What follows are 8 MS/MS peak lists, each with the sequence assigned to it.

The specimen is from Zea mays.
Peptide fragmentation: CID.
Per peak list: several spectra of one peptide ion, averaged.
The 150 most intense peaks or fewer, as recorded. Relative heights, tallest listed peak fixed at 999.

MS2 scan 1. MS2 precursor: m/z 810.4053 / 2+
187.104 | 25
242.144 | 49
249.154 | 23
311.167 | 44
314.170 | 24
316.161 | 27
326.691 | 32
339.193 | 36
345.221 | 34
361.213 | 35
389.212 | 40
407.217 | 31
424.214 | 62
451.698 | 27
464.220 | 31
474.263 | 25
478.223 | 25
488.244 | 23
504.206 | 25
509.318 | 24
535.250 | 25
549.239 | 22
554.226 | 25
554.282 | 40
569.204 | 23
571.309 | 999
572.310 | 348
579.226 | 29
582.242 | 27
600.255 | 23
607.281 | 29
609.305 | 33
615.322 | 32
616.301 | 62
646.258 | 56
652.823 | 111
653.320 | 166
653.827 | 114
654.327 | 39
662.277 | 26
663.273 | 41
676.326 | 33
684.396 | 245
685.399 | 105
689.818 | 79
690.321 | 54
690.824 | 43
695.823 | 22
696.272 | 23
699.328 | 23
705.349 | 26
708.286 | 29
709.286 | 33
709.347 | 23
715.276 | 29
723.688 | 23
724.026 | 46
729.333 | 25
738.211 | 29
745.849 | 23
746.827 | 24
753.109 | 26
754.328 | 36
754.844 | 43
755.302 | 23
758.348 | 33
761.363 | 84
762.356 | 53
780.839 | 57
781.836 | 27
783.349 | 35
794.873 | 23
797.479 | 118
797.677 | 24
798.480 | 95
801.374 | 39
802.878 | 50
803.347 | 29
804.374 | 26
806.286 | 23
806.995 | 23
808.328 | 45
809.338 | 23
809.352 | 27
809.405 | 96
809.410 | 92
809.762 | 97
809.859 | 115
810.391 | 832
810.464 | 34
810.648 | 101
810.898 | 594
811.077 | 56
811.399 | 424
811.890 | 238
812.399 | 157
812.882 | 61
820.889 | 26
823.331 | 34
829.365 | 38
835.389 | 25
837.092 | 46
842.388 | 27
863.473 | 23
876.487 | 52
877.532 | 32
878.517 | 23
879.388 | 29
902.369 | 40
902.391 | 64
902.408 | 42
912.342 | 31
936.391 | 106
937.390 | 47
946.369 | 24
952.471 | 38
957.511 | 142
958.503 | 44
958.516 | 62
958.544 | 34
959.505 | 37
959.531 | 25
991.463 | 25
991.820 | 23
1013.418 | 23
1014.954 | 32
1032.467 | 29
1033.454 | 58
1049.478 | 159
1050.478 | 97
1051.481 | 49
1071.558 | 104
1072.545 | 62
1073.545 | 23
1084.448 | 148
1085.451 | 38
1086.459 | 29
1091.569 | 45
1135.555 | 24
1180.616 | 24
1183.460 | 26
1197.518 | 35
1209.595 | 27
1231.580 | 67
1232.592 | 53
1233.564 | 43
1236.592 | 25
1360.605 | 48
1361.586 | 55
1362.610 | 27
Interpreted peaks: y3 (345.221); y4 (474.263); y5 (571.309); y6 (684.396); y7 (797.479); y8 (957.511); y9 (1071.558); y10 (1231.580); y10 2+ (616.301); y11 2+ (689.818); b3 (242.144); b4 (389.212); b5 (549.239); b6 (663.273); b7 (823.331); b8 (936.391); b9 (1049.478); y5-NH3 (554.282); y10-H2O 2+ (607.281); y11-H2O (1360.605); y11-NH3 (1361.586); b6-NH3 (646.258); b7-NH3 (806.286); b9-NH3 (1032.467); a4 (361.213); parent-H2O 2+ (801.374); parent 2+ (810.391); y5 M+1 (572.310); y6 M+1 (685.399); y11 2+ M+1 (690.321); y11 2+ M+2 (690.824); y7 M+1 (798.480); parent 2+ M+1 (810.898); parent 2+ M+2 (811.399); parent 2+ M+3 (811.890); b8 M+1 (937.390); y8 M+1 (958.503); y8 M+1 (958.516); y8 M+2 (959.505); y8 M+2 (959.531); b9 M+1 (1050.478); b9 M+2 (1051.481); y9 M+1 (1072.545); y9 M+2 (1073.545); y10 M+1 (1232.592); y11-NH3 M+1 (1362.610)
Possible identities:
* LGAFC[+57.0215]NC[+57.0215]LLPEGLR - 0.99
Calculated mass: 1618.7960 Da | Intensity explained: 58% | Residues the ladder does not order: L1-A3, G12-R14

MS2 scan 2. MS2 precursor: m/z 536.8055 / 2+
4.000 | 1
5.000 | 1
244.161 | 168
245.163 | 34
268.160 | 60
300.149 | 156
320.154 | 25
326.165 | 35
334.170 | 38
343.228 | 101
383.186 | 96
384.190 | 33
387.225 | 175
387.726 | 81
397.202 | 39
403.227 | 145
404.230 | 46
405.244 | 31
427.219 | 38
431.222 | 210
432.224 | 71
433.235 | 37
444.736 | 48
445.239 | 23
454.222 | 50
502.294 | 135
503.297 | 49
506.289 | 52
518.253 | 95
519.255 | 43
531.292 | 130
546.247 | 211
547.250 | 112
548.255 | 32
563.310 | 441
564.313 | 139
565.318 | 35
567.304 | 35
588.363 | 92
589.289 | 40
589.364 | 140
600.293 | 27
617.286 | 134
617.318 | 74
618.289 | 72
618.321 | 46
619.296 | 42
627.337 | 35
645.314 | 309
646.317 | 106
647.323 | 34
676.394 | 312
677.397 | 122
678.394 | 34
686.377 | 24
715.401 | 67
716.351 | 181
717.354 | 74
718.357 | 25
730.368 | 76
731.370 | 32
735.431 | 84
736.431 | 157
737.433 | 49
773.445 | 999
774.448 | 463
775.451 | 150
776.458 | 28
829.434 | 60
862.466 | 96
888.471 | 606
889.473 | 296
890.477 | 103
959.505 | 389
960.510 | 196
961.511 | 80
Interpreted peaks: y2 (244.161); y3 (343.228); y4 (506.289); y5 (563.310); y6 (676.394); y7 (773.445); y7 2+ (387.225); y8 (888.471); y8 2+ (444.736); y9 (959.505); b3 (300.149); b4 (397.202); b6 (567.304); b7 (730.368); b8 (829.434); int(PLG) (268.160); int(GYV) (320.154); int(DPL) (326.165); int(LGY) (334.170); int(DPLG) (383.186); int(PLGY) (431.222); int(LGYV) (433.235); int(PLGYVP) (627.337); y2 M+1 (245.163); int(DPLG) M+1 (384.190); y7 2+ M+1 (387.726); int(PLGY) M+1 (432.224); y8 2+ M+1 (445.239); y5 M+1 (564.313); y5 M+2 (565.318); y6 M+1 (677.397); y6 M+2 (678.394); b7 M+1 (731.370); y7 M+1 (774.448); y7 M+2 (775.451); y7 M+3 (776.458); y8 M+1 (889.473); y8 M+2 (890.477); y9 M+1 (960.510); y9 M+2 (961.511)
Possible identities:
* LADPLGYVPK - 0.99
Calculated mass: 1071.5964 Da | Intensity explained: 67% | Protein match: Sulfite reductase [ferredoxin], chloroplastic (SIR, O23813) | Residues the ladder does not order: P9-K10

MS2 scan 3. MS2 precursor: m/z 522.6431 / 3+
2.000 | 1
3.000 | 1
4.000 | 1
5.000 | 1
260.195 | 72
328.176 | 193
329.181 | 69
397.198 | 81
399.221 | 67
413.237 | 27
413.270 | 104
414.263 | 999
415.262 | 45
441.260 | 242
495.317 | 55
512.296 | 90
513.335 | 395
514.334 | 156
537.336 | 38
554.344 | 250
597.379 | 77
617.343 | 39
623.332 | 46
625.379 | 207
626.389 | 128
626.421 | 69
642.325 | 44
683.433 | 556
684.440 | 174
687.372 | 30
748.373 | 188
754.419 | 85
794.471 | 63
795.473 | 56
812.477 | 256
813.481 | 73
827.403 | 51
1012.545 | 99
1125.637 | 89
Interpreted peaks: y2 (260.195); y4 (414.263); y5 (513.335); y6 (626.421); y7 (683.433); y8 (812.477); y10 (1012.545); y11 (1125.637); b3 (328.176); b4 (441.260); b5 (554.344); b6 (625.379); b7 (754.419); a4 (413.270); a6 (597.379); int(Q[+0.9840]GIV) (399.221); int(DILA) (413.237); b3 M+1 (329.181); y4 M+1 (415.262); y5 M+1 (514.334); b6 M+1 (626.389); y7 M+1 (684.440); y8 M+1 (813.481)
Possible identities:
* IVDILAEQ[+0.9840]GIVPGIK - 0.99
Calculated mass: 1564.9076 Da | Intensity explained: 85% | Residues the ladder does not order: I1-D3, P12-G13, I14-K15

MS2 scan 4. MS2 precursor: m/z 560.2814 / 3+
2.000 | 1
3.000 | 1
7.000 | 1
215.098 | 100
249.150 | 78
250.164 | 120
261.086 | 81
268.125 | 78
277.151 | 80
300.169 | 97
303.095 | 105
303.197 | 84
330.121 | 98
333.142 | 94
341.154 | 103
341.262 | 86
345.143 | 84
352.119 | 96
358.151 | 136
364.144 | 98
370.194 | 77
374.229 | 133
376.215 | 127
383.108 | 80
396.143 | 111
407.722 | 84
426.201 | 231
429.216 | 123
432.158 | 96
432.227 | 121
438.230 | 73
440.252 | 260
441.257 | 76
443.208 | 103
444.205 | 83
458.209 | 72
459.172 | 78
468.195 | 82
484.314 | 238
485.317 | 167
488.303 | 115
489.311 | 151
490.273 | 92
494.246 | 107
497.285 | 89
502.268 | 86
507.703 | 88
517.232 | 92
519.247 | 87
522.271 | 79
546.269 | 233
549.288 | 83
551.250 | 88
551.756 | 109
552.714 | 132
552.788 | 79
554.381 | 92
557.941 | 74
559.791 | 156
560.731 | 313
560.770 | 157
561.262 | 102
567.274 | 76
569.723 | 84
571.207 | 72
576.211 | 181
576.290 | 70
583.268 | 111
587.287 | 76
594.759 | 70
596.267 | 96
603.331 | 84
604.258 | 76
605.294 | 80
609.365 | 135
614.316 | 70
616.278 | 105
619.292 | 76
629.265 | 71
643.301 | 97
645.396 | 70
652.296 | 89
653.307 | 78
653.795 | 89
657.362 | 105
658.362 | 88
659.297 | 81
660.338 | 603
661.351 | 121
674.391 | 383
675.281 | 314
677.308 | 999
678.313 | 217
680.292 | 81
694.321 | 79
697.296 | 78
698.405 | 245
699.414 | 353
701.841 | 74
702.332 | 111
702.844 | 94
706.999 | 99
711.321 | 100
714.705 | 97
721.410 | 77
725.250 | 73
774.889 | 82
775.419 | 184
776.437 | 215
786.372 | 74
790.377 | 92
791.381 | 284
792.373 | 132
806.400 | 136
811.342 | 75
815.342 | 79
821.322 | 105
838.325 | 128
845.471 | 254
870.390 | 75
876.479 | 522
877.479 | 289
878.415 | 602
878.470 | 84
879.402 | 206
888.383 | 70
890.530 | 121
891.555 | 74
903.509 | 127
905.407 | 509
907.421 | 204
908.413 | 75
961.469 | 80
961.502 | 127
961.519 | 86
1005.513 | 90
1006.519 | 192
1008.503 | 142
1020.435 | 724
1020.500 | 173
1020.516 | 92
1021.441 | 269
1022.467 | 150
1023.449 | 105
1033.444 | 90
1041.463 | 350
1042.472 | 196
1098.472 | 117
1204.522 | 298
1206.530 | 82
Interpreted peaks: y3 (303.197); y4 (440.252); y5 (497.285); y6 (660.338); y7 (791.381); y8 (878.415); y9 (1041.463); y10 (1204.522); y11 2+ (652.296); y12 2+ (701.841); b2 (277.151); b3 (376.215); y6-NH3 (643.301); y9-H2O (1023.449); y4 M+1 (441.257); y6 M+1 (661.351); y12 2+ M+1 (702.332); y12 2+ M+2 (702.844); y7 M+1 (792.373); y9 M+1 (1042.472)
Possible identities:
* IYVVYYSMYGHVGK - 0.99
Calculated mass: 1677.8225 Da | Intensity explained: 18% | Residues the ladder does not order: I1-Y2, V12-K14

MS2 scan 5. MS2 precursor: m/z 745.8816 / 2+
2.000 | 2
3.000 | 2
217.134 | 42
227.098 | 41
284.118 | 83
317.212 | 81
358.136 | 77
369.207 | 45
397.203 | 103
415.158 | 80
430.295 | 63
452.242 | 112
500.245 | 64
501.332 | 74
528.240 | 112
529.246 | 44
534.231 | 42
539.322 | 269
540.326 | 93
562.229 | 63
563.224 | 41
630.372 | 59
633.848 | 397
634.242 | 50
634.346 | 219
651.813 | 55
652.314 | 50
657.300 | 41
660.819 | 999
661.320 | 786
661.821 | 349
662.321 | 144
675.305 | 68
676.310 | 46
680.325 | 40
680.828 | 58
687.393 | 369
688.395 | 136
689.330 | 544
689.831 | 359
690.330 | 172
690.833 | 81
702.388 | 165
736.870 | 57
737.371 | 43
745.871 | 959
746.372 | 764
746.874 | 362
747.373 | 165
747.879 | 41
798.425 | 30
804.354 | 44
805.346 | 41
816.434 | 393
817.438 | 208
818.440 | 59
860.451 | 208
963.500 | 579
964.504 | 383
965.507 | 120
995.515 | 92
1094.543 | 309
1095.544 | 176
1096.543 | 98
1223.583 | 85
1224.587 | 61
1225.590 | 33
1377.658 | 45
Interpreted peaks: y3 (317.212); y4 (430.295); y5 (501.332); y6 (630.372); y7 (687.393); y8 (816.434); y9 (963.500); y10 (1094.543); y11 (1223.583); y12 2+ (660.819); y13 (1377.658); y13 2+ (689.330); b4 (397.203); b5 (528.240); b6 (675.305); b7 (804.354); y8-H2O (798.425); y12-H2O 2+ (651.813); y13-H2O 2+ (680.325); b6-H2O (657.300); a4 (369.207); a5 (500.245); parent-H2O 2+ (736.870); parent 2+ (745.871); int(PE) (227.098); int(GPE) (284.118); int(PEM) (358.136); int(GPEM) (415.158); int(PEMFE) (634.242); b5 M+1 (529.246); y12-H2O 2+ M+1 (652.314); y12 2+ M+1 (661.320); y12 2+ M+2 (661.821); y12 2+ M+3 (662.321); b6 M+1 (676.310); y13-H2O 2+ M+1 (680.828); y7 M+1 (688.395); y13 2+ M+1 (689.831); y13 2+ M+2 (690.330); y13 2+ M+3 (690.833); parent-H2O 2+ M+1 (737.371); parent 2+ M+1 (746.372); parent 2+ M+2 (746.874); parent 2+ M+3 (747.373); b7 M+1 (805.346); y8 M+1 (817.438); y8 M+2 (818.440); y9 M+1 (964.504); y9 M+2 (965.507); y10 M+1 (1095.544); y10 M+2 (1096.543); y11 M+1 (1224.587); y11 M+2 (1225.590)
Possible identities:
* IGPEMFEGEALGLK - 0.99
Calculated mass: 1489.7487 Da | Intensity explained: 85% | Residues the ladder does not order: G12-K14

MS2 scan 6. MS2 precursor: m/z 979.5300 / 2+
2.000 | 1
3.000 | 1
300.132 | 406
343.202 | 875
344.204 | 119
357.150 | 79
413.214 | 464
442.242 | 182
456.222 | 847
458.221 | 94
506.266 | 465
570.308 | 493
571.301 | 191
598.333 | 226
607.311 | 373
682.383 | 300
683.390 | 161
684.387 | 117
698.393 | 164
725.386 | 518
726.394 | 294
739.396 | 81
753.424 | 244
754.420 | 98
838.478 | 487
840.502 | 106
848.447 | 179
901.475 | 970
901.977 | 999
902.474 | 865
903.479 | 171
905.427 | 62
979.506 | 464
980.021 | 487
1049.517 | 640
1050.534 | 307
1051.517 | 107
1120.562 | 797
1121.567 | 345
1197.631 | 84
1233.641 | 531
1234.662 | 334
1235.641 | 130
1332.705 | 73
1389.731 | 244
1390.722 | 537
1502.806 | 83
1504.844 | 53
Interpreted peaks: y3 (343.202); y4 (506.266); y5 (607.311); y7 (848.447); y9 (1049.517); y10 (1120.562); y11 (1233.641); y12 (1332.705); y13 (1389.731); y14 (1502.806); y17 2+ (901.475); b5 (456.222); b8 (725.386); b9 (838.478); parent 2+ (979.506); int(PAM) (300.132); int(PAMI) (413.214); y3 M+1 (344.204); b8 M+1 (726.394); y17 2+ M+1 (901.977); y17 2+ M+2 (902.474); parent 2+ M+1 (980.021); y9 M+1 (1050.534); y10 M+1 (1121.567); y11 M+1 (1234.662)
Possible identities:
* GVPAMIGVLASNQLTYPAR - 0.99
Calculated mass: 1957.0455 Da | Intensity explained: 77% | Residues the ladder does not order: G1-V2, P3-M5, S11-N12, Q13-L14, P17-R19

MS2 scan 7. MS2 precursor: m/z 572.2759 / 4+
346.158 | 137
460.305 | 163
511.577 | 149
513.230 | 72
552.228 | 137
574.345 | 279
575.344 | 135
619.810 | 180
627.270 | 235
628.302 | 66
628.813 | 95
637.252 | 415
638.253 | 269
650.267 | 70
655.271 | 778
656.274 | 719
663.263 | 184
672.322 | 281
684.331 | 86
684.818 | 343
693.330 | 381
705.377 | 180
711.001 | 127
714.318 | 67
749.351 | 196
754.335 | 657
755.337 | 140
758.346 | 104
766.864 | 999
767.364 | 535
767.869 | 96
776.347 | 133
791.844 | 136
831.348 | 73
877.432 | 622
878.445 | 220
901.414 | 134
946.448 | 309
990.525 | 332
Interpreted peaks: y4 (460.305); y5 (574.345); y6 (705.377); y8 (877.432); y9 (990.525); y11 2+ (628.813); y12 2+ (693.330); y13 2+ (766.864); y13 3+ (511.577); b7 (655.271); b8 (754.335); b9 (901.414); y11-H2O 2+ (619.810); y12-H2O 2+ (684.331); y12-NH3 2+ (684.818); y13-NH3 2+ (758.346); b7-H2O (637.252); a7 (627.270); y5 M+1 (575.344); b7-H2O M+1 (638.253); b8 M+1 (755.337); y13 2+ M+1 (767.364); y13 2+ M+2 (767.869); y8 M+1 (878.445)
Possible identities:
* GTTHGSNVFEEHIGDMNITVK - 0.90
Calculated mass: 2285.0746 Da | Intensity explained: 74% | Residues the ladder does not order: G1-N7, E11-H12, G14-D15, I18-K21

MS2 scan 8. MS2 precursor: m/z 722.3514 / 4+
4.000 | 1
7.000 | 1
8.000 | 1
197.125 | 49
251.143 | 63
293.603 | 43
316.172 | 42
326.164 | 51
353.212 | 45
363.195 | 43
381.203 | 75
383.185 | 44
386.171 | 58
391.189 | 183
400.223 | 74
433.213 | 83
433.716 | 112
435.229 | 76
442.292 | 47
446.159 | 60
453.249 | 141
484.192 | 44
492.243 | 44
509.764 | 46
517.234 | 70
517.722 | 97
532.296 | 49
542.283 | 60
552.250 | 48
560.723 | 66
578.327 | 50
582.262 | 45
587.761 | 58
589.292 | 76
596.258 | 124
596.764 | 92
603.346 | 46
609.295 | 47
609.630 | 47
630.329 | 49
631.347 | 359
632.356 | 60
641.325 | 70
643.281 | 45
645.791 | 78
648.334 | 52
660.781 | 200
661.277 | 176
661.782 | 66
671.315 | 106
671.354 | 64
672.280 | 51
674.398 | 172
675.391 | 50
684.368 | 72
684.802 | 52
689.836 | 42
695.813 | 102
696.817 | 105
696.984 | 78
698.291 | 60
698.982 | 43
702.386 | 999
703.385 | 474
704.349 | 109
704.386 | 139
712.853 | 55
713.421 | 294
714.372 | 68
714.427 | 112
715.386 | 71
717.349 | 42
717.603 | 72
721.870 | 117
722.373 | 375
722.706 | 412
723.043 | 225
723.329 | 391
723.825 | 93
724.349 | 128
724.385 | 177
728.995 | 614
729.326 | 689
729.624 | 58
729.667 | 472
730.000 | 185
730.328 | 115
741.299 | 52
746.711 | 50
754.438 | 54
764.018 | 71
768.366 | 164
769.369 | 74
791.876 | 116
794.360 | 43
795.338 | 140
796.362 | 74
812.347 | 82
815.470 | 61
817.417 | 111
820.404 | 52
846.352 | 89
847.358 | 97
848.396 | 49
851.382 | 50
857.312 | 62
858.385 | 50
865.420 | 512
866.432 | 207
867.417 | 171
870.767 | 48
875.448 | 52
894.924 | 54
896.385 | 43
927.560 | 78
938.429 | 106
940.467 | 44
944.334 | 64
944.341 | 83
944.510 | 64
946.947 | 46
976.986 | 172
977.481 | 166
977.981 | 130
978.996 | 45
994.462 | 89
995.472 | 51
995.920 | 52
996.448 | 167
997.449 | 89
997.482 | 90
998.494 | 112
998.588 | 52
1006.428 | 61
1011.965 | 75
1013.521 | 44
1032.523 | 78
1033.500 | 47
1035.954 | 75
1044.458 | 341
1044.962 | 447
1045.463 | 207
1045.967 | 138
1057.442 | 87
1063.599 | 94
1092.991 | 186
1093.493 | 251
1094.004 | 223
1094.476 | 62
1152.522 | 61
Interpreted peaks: y4 (542.283); y5 (671.315); y6 (768.366); y7 (865.420); y7 2+ (433.213); y8 (994.462); y10 (1152.522); y12 2+ (695.813); y17 2+ (938.429); y18 2+ (995.920); y19 2+ (1044.458); y20 2+ (1092.991); y20 3+ (728.995); b2 (251.143); b4 (435.229); b6 (631.347); b6 2+ (316.172); b7 (702.386); b8 2+ (400.223); b19 2+ (946.947); y7-NH3 (848.396); y14-NH3 2+ (794.360); y15-H2O 2+ (858.385); y19-NH3 2+ (1035.954); b7-H2O (684.368); a6 (603.346); a7 (674.398); int(PV) (197.125); int(PEV) (326.164); int(PSPV) (381.203); int(PDAAE) (484.192); b6 M+1 (632.356); a7 M+1 (675.391); b7 M+1 (703.385); b7 M+2 (704.386); y20 3+ M+1 (729.326); y20 3+ M+2 (729.667); y20 3+ M+3 (730.000); y6 M+1 (769.369); y7 M+1 (866.432); y8 M+1 (995.472); y19 2+ M+1 (1044.962); y19 2+ M+2 (1045.463); y19 2+ M+3 (1045.967); y20 2+ M+1 (1093.493); y20 2+ M+2 (1094.004)
Possible identities:
* HLPSPVAPPDAAEVDTHSAEPPEVMHR - 0.99
Calculated mass: 2885.3766 Da | Intensity explained: 48% | Residues the ladder does not order: H1-L2, P3-S4, P5-V6, A11-D15, T16-H17, S18-A19, V24-R27